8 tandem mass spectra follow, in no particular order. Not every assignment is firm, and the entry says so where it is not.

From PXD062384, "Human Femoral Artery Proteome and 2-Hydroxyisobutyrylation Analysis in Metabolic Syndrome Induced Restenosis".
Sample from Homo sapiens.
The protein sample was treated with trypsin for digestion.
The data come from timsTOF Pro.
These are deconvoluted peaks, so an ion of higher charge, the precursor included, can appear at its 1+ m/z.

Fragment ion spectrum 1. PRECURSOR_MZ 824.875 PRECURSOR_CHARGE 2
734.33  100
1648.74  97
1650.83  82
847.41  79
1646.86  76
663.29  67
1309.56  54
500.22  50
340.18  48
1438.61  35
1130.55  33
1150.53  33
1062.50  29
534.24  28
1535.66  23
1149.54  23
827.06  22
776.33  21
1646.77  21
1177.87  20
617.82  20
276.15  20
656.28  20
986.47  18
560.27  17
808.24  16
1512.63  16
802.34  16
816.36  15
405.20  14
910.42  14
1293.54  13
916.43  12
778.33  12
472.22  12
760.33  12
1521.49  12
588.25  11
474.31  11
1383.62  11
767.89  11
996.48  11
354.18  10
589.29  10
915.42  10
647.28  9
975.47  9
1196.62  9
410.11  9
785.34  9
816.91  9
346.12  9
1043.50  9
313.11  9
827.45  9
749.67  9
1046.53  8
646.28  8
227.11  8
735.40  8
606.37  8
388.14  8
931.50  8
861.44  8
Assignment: (+26.02)-IAEC(+57.02)SSQLAEEEEK [probable]
PTMs: an acetaldehyde adduct on the N-terminus and carbamidomethylation on C4
Theoretical neutral mass: 1647.7298 Da
Protein: Myosin-10 (MYH10, P35580)
Annotation:
734.33  100 [y6]
1648.74  97 [precursor]
1650.83  82 [n/a]
847.41  79 [y7]
1646.86  76 [n/a]
663.29  67 [y5]
1309.56  54 [y11]
500.22  50 [b4]
340.18  48 [b3]
1438.61  35 [y12]
1130.55  33 [n/a]
1150.53  33 [n/a]
1062.50  29 [y9]
534.24  28 [y4]
1535.66  23 [n/a]
1149.54  23 [y10]
827.06  22 [n/a]
776.33  21 [n/a]
1646.77  21 [n/a]
1177.87  20 [n/a]
617.82  20 [n/a]
276.15  20 [y2]
656.28  20 [b6-18]
986.47  18 [b9]
560.27  17 [n/a]
808.24  16 [n/a]
1512.63  16 [n/a]
802.34  16 [b7]
816.36  15 [precursor-17(2+)]
405.20  14 [y3]
910.42  14 [n/a]
1293.54  13 [n/a]
916.43  12 [n/a]
778.33  12 [n/a]
472.22  12 [a4]
760.33  12 [n/a]
1521.49  12 [n/a]
588.25  11 [n/a]
474.31  11 [n/a]
1383.62  11 [n/a]
767.89  11 [n/a]
996.48  11 [n/a]
354.18  10 [n/a]
589.29  10 [n/a]
915.42  10 [b8]
647.28  9 [n/a]
975.47  9 [y8]
1196.62  9 [n/a]
410.11  9 [n/a]
785.34  9 [n/a]
816.91  9 [n/a]
346.12  9 [n/a]
1043.50  9 [n/a]
313.11  9 [n/a]
827.45  9 [n/a]
749.67  9 [n/a]
1046.53  8 [n/a]
646.28  8 [y11-18(2+)]
227.11  8 [n/a]
735.40  8 [n/a]
606.37  8 [n/a]
388.14  8 [internal EEE]
931.50  8 [n/a]
861.44  8 [n/a]

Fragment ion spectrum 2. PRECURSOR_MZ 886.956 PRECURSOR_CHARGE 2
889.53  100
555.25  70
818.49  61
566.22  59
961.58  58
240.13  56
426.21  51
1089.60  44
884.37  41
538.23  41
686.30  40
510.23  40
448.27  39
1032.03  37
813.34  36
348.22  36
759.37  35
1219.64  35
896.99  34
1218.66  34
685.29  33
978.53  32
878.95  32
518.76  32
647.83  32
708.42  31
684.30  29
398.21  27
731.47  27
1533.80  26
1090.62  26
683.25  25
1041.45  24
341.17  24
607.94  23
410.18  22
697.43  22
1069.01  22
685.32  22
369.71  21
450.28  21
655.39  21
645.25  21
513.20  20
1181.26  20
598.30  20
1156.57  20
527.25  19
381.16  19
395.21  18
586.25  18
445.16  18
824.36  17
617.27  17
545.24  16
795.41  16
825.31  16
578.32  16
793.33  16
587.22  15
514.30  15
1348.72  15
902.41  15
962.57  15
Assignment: (+26.02)-VNWEEEAASGLLTSLK [probable]
PTMs: an acetaldehyde adduct on the N-terminus
Theoretical neutral mass: 1771.8992 Da
Protein: Apolipoprotein B-100 (APOB, P04114)
Annotation:
889.53  100 [y9]
555.25  70 [b4]
818.49  61 [y8]
566.22  59 [n/a]
961.58  58 [n/a]
240.13  56 [b2]
426.21  51 [b3]
1089.60  44 [y11]
884.37  41 [b7]
538.23  41 [b4-17]
686.30  40 [n/a]
510.23  40 [n/a]
448.27  39 [y4]
1032.03  37 [n/a]
813.34  36 [b6]
348.22  36 [n/a]
759.37  35 [n/a]
1219.64  35 [n/a]
896.99  34 [n/a]
1218.66  34 [y12]
685.29  33 [n/a]
978.53  32 [n/a]
878.95  32 [n/a]
518.76  32 [n/a]
647.83  32 [n/a]
708.42  31 [n/a]
684.30  29 [b5]
398.21  27 [n/a]
731.47  27 [y7]
1533.80  26 [y14]
1090.62  26 [n/a]
683.25  25 [n/a]
1041.45  24 [n/a]
341.17  24 [n/a]
607.94  23 [n/a]
410.18  22 [n/a]
697.43  22 [n/a]
1069.01  22 [n/a]
685.32  22 [n/a]
369.71  21 [n/a]
450.28  21 [n/a]
655.39  21 [n/a]
645.25  21 [n/a]
513.20  20 [n/a]
1181.26  20 [n/a]
598.30  20 [n/a]
1156.57  20 [n/a]
527.25  19 [n/a]
381.16  19 [n/a]
395.21  18 [n/a]
586.25  18 [n/a]
445.16  18 [n/a]
824.36  17 [n/a]
617.27  17 [n/a]
545.24  16 [n/a]
795.41  16 [n/a]
825.31  16 [n/a]
578.32  16 [n/a]
793.33  16 [n/a]
587.22  15 [n/a]
514.30  15 [n/a]
1348.72  15 [n/a]
902.41  15 [n/a]
962.57  15 [n/a]

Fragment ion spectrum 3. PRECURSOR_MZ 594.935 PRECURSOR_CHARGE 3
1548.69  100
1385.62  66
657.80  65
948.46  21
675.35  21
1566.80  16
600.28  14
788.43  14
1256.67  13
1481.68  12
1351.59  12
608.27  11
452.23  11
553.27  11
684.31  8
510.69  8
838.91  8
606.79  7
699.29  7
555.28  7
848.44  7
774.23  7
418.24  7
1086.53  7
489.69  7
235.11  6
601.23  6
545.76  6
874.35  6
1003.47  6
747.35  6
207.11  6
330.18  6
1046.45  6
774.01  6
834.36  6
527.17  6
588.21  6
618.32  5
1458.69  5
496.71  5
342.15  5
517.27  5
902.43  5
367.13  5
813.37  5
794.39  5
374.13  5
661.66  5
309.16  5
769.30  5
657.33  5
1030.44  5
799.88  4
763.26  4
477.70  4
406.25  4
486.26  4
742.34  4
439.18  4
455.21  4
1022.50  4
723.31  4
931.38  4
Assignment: SFYAN(+0.98)NHC(+57.02)IGTDLNR [probable]; alternatively SFYANN(+0.98)HC(+57.02)IGTDLNR [unlikely]
Positional isomers that this scan does not fully resolve.
PTMs: deamidation on N5 and carbamidomethylation on C8
Theoretical neutral mass: 1781.7791 Da
Protein: Carboxypeptidase B2 (CPB2, Q96IY4)
Annotation under the best match:
1548.69  100 [y13]
1385.62  66 [y12]
657.80  65 [y11(2+)]
948.46  21 [y8]
675.35  21 [y6]
1566.80  16 [n/a]
600.28  14 [y10(2+)]
788.43  14 [y7]
1256.67  13 [n/a]
1481.68  12 [n/a]
1351.59  12 [n/a]
608.27  11 [n/a]
452.23  11 [n/a]
553.27  11 [n/a]
684.31  8 [y12-18(2+)]
510.69  8 [n/a]
838.91  8 [n/a]
606.79  7 [n/a]
699.29  7 [n/a]
555.28  7 [n/a]
848.44  7 [n/a]
774.23  7 [n/a]
418.24  7 [n/a]
1086.53  7 [n/a]
489.69  7 [n/a]
235.11  6 [b2]
601.23  6 [n/a]
545.76  6 [n/a]
874.35  6 [n/a]
1003.47  6 [n/a]
747.35  6 [n/a]
207.11  6 [a2]
330.18  6 [n/a]
1046.45  6 [n/a]
774.01  6 [n/a]
834.36  6 [n/a]
527.17  6 [internal N(+0.98)NHC(+57.02)]
588.21  6 [n/a]
618.32  5 [y5]
1458.69  5 [n/a]
496.71  5 [n/a]
342.15  5 [n/a]
517.27  5 [y4]
902.43  5 [n/a]
367.13  5 [internal N(+0.98)NH]
813.37  5 [n/a]
794.39  5 [n/a]
374.13  5 [n/a]
661.66  5 [n/a]
309.16  5 [n/a]
769.30  5 [n/a]
657.33  5 [y6-18]
1030.44  5 [n/a]
799.88  4 [n/a]
763.26  4 [n/a]
477.70  4 [n/a]
406.25  4 [n/a]
486.26  4 [n/a]
742.34  4 [n/a]
439.18  4 [n/a]
455.21  4 [n/a]
1022.50  4 [n/a]
723.31  4 [n/a]
931.38  4 [n/a]

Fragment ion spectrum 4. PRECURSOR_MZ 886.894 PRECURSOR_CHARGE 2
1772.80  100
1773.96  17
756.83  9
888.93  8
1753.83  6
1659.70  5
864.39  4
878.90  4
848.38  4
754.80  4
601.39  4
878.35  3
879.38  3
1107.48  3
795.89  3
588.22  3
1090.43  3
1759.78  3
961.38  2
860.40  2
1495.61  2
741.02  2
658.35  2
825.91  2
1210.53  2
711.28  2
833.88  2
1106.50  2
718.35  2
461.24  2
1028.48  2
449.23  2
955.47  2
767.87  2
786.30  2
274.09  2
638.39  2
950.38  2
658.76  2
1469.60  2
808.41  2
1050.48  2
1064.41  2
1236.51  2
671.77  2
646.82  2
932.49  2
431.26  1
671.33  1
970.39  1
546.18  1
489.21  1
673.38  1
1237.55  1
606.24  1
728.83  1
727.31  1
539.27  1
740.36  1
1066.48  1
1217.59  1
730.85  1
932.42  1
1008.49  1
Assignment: IFYNQQN(+0.98)HYDGSTGK [possible]; alternatively IFYNQQ(+0.98)NHYDGSTGK [unlikely]
Positional isomers that this scan does not fully resolve.
Annotation under the best match:
1772.80  100 [precursor]
1773.96  17 [n/a]
756.83  9 [y13(2+)]
888.93  8 [n/a]
1753.83  6 [n/a]
1659.70  5 [y14]
864.39  4 [y8]
878.90  4 [n/a]
848.38  4 [n/a]
754.80  4 [n/a]
601.39  4 [n/a]
878.35  3 [n/a]
879.38  3 [n/a]
1107.48  3 [y10]
795.89  3 [n/a]
588.22  3 [n/a]
1090.43  3 [y10-17]
1759.78  3 [n/a]
961.38  2 [y9-18]
860.40  2 [n/a]
1495.61  2 [y13-17]
741.02  2 [n/a]
658.35  2 [n/a]
825.91  2 [n/a]
1210.53  2 [n/a]
711.28  2 [n/a]
833.88  2 [n/a]
1106.50  2 [n/a]
718.35  2 [n/a]
461.24  2 [n/a]
1028.48  2 [b8-18]
449.23  2 [y5]
955.47  2 [n/a]
767.87  2 [n/a]
786.30  2 [n/a]
274.09  2 [n/a]
638.39  2 [n/a]
950.38  2 [n/a]
658.76  2 [n/a]
1469.60  2 [n/a]
808.41  2 [n/a]
1050.48  2 [n/a]
1064.41  2 [n/a]
1236.51  2 [n/a]
671.77  2 [n/a]
646.82  2 [n/a]
932.49  2 [n/a]
431.26  1 [n/a]
671.33  1 [n/a]
970.39  1 [n/a]
546.18  1 [n/a]
489.21  1 [n/a]
673.38  1 [n/a]
1237.55  1 [n/a]
606.24  1 [n/a]
728.83  1 [n/a]
727.31  1 [n/a]
539.27  1 [n/a]
740.36  1 [n/a]
1066.48  1 [n/a]
1217.59  1 [n/a]
730.85  1 [n/a]
932.42  1 [n/a]
1008.49  1 [n/a]

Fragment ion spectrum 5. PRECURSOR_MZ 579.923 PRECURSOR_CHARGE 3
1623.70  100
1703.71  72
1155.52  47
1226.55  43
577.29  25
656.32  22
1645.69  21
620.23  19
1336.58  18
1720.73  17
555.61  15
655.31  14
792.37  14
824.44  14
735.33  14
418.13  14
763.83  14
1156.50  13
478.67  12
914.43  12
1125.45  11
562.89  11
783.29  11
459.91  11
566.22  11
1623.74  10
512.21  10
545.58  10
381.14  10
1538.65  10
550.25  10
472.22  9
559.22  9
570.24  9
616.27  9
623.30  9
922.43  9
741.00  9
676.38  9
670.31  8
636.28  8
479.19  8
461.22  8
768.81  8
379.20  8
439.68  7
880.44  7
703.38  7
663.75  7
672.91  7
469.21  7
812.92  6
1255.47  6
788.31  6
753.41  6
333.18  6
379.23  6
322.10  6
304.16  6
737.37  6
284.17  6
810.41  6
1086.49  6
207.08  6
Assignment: NPGN(+0.98)QAAYEHFETMK [probable]; alternatively NPGNQ(+0.98)AAYEHFETMK [unlikely]
Positional isomers that this scan does not fully resolve.
PTMs: deamidation on N4
Theoretical neutral mass: 1736.7464 Da
Protein: Vinculin (VCL, P18206)
Annotation under the best match:
1623.70  100 [y14]
1703.71  72 [n/a]
1155.52  47 [y9]
1226.55  43 [y10]
577.29  25 [n/a]
656.32  22 [n/a]
1645.69  21 [n/a]
620.23  19 [n/a]
1336.58  18 [y11-18]
1720.73  17 [n/a]
555.61  15 [n/a]
655.31  14 [y5]
792.37  14 [y6]
824.44  14 [n/a]
735.33  14 [y12(2+)]
418.13  14 [n/a]
763.83  14 [y13(2+)]
1156.50  13 [n/a]
478.67  12 [n/a]
914.43  12 [n/a]
1125.45  11 [n/a]
562.89  11 [n/a]
783.29  11 [n/a]
459.91  11 [n/a]
566.22  11 [b6-17]
1623.74  10 [n/a]
512.21  10 [b5]
545.58  10 [n/a]
381.14  10 [n/a]
1538.65  10 [n/a]
550.25  10 [n/a]
472.22  9 [n/a]
559.22  9 [n/a]
570.24  9 [n/a]
616.27  9 [n/a]
623.30  9 [n/a]
922.43  9 [n/a]
741.00  9 [n/a]
676.38  9 [n/a]
670.31  8 [n/a]
636.28  8 [b7-18]
479.19  8 [n/a]
461.22  8 [y7(2+)]
768.81  8 [n/a]
379.20  8 [y3]
439.68  7 [n/a]
880.44  7 [n/a]
703.38  7 [n/a]
663.75  7 [n/a]
672.91  7 [n/a]
469.21  7 [n/a]
812.92  6 [n/a]
1255.47  6 [n/a]
788.31  6 [n/a]
753.41  6 [n/a]
333.18  6 [n/a]
379.23  6 [n/a]
322.10  6 [n/a]
304.16  6 [n/a]
737.37  6 [n/a]
284.17  6 [n/a]
810.41  6 [n/a]
1086.49  6 [n/a]
207.08  6 [n/a]

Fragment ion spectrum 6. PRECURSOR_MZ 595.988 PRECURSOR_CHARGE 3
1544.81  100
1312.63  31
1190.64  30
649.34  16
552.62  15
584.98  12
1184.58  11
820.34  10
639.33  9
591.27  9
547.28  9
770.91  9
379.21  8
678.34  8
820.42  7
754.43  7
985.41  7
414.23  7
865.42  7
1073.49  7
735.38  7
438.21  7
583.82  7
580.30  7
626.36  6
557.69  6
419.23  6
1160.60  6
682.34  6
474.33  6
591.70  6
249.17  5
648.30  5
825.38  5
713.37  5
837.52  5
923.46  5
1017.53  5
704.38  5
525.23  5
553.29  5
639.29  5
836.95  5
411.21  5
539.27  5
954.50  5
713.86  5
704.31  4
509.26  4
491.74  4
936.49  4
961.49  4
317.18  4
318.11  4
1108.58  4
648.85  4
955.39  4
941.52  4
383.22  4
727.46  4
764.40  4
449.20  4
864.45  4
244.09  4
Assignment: LQHLENELTHD(-18.01)IITK [unlikely]; alternatively LQHLENELT(-18.01)HDIITK [unlikely]; alternatively LQHLENE(-18.01)LTHDIITK [unlikely]
Positional isomers that this scan does not fully resolve.
Protein: Alpha-1-antitrypsin (SERPINA1, P01009)
Annotation under the best match:
1544.81  100 [y13]
1312.63  31 [b11]
1190.64  30 [n/a]
649.34  16 [n/a]
552.62  15 [n/a]
584.98  12 [n/a]
1184.58  11 [n/a]
820.34  10 [n/a]
639.33  9 [y11-17(2+)]
591.27  9 [n/a]
547.28  9 [n/a]
770.91  9 [n/a]
379.21  8 [b3]
678.34  8 [n/a]
820.42  7 [b14(2+)]
754.43  7 [n/a]
985.41  7 [n/a]
414.23  7 [n/a]
865.42  7 [n/a]
1073.49  7 [n/a]
735.38  7 [b6]
438.21  7 [n/a]
583.82  7 [n/a]
580.30  7 [n/a]
626.36  6 [n/a]
557.69  6 [n/a]
419.23  6 [n/a]
1160.60  6 [n/a]
682.34  6 [n/a]
474.33  6 [y4]
591.70  6 [n/a]
249.17  5 [n/a]
648.30  5 [b11-17(2+)]
825.38  5 [n/a]
713.37  5 [b12(2+)]
837.52  5 [n/a]
923.46  5 [n/a]
1017.53  5 [n/a]
704.38  5 [y12(2+)]
525.23  5 [n/a]
553.29  5 [n/a]
639.29  5 [n/a]
836.95  5 [y14(2+)]
411.21  5 [n/a]
539.27  5 [n/a]
954.50  5 [n/a]
713.86  5 [n/a]
704.31  4 [n/a]
509.26  4 [n/a]
491.74  4 [n/a]
936.49  4 [n/a]
961.49  4 [n/a]
317.18  4 [n/a]
318.11  4 [n/a]
1108.58  4 [n/a]
648.85  4 [n/a]
955.39  4 [n/a]
941.52  4 [n/a]
383.22  4 [n/a]
727.46  4 [n/a]
764.40  4 [y13-17(2+)]
449.20  4 [n/a]
864.45  4 [n/a]
244.09  4 [n/a]

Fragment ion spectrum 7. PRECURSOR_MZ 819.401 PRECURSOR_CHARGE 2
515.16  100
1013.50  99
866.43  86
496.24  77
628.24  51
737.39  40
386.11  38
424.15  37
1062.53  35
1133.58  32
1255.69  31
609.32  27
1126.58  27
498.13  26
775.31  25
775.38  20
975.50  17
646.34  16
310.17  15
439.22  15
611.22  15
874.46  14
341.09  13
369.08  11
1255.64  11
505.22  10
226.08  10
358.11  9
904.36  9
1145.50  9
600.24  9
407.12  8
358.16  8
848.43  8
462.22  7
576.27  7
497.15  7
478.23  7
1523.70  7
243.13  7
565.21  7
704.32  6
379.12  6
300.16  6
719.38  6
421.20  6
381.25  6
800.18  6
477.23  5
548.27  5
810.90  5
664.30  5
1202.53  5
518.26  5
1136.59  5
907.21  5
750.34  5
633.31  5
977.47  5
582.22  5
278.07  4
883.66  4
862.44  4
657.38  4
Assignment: LQ(+0.98)DFASTVEALEEGK [confident]
PTMs: deamidation on Q2
Theoretical neutral mass: 1636.7832 Da
Protein: Myosin-11 (MYH11, P35749)
Annotation:
515.16  100 [n/a]
1013.50  99 [n/a]
866.43  86 [n/a]
496.24  77 [n/a]
628.24  51 [n/a]
737.39  40 [n/a]
386.11  38 [n/a]
424.15  37 [n/a]
1062.53  35 [y10]
1133.58  32 [y11]
1255.69  31 [n/a]
609.32  27 [n/a]
1126.58  27 [n/a]
498.13  26 [n/a]
775.31  25 [n/a]
775.38  20 [y7]
975.50  17 [y9]
646.34  16 [y6]
310.17  15 [n/a]
439.22  15 [n/a]
611.22  15 [n/a]
874.46  14 [y8]
341.09  13 [n/a]
369.08  11 [n/a]
1255.64  11 [n/a]
505.22  10 [b4]
226.08  10 [n/a]
358.11  9 [n/a]
904.36  9 [n/a]
1145.50  9 [n/a]
600.24  9 [n/a]
407.12  8 [n/a]
358.16  8 [b3]
848.43  8 [n/a]
462.22  7 [y4]
576.27  7 [b5]
497.15  7 [n/a]
478.23  7 [n/a]
1523.70  7 [n/a]
243.13  7 [b2]
565.21  7 [n/a]
704.32  6 [n/a]
379.12  6 [n/a]
300.16  6 [n/a]
719.38  6 [n/a]
421.20  6 [n/a]
381.25  6 [n/a]
800.18  6 [n/a]
477.23  5 [a4]
548.27  5 [a5]
810.90  5 [n/a]
664.30  5 [n/a]
1202.53  5 [n/a]
518.26  5 [n/a]
1136.59  5 [n/a]
907.21  5 [n/a]
750.34  5 [n/a]
633.31  5 [n/a]
977.47  5 [n/a]
582.22  5 [n/a]
278.07  4 [n/a]
883.66  4 [n/a]
862.44  4 [n/a]
657.38  4 [n/a]

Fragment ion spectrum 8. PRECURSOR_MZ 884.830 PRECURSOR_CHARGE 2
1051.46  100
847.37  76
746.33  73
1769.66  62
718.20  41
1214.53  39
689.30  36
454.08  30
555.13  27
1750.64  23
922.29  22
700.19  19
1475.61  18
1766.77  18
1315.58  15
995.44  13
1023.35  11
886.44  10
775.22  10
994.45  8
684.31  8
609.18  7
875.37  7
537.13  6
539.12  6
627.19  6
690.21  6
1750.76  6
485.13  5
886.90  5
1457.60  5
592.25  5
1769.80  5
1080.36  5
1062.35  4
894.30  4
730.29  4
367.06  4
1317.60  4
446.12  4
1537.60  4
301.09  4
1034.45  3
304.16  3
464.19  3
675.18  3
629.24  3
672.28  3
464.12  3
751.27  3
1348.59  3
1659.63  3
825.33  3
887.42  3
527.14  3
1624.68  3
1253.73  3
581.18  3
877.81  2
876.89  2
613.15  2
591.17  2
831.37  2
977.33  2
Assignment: C(+119.00)AC(+57.02)TYGFTGPQC(+57.02)ER [probable]
PTMs: cysteinylation on C1, carbamidomethylation on C3 and carbamidomethylation on C12
Theoretical neutral mass: 1767.6473 Da
Protein: Fibrillin-1 (FBN1, P35555)
Annotation:
1051.46  100 [y9]
847.37  76 [y7]
746.33  73 [y6]
1769.66  62 [n/a]
718.20  41 [b5]
1214.53  39 [y10]
689.30  36 [y5]
454.08  30 [b3]
555.13  27 [b4]
1750.64  23 [n/a]
922.29  22 [b7]
700.19  19 [b5-18]
1475.61  18 [y12]
1766.77  18 [n/a]
1315.58  15 [y11]
995.44  13 [n/a]
1023.35  11 [b8]
886.44  10 [n/a]
775.22  10 [b6]
994.45  8 [y8]
684.31  8 [n/a]
609.18  7 [n/a]
875.37  7 [n/a]
537.13  6 [b4-18]
539.12  6 [n/a]
627.19  6 [n/a]
690.21  6 [a5]
1750.76  6 [n/a]
485.13  5 [n/a]
886.90  5 [n/a]
1457.60  5 [y12-18]
592.25  5 [y4]
1769.80  5 [n/a]
1080.36  5 [b9]
1062.35  4 [b9-18]
894.30  4 [a7]
730.29  4 [n/a]
367.06  4 [n/a]
1317.60  4 [n/a]
446.12  4 [n/a]
1537.60  4 [n/a]
301.09  4 [n/a]
1034.45  3 [y9-17]
304.16  3 [y2]
464.19  3 [y3]
675.18  3 [n/a]
629.24  3 [n/a]
672.28  3 [y5-17]
464.12  3 [n/a]
751.27  3 [n/a]
1348.59  3 [n/a]
1659.63  3 [n/a]
825.33  3 [n/a]
887.42  3 [n/a]
527.14  3 [a4]
1624.68  3 [n/a]
1253.73  3 [n/a]
581.18  3 [n/a]
877.81  2 [n/a]
876.89  2 [n/a]
613.15  2 [n/a]
591.17  2 [n/a]
831.37  2 [n/a]
977.33  2 [n/a]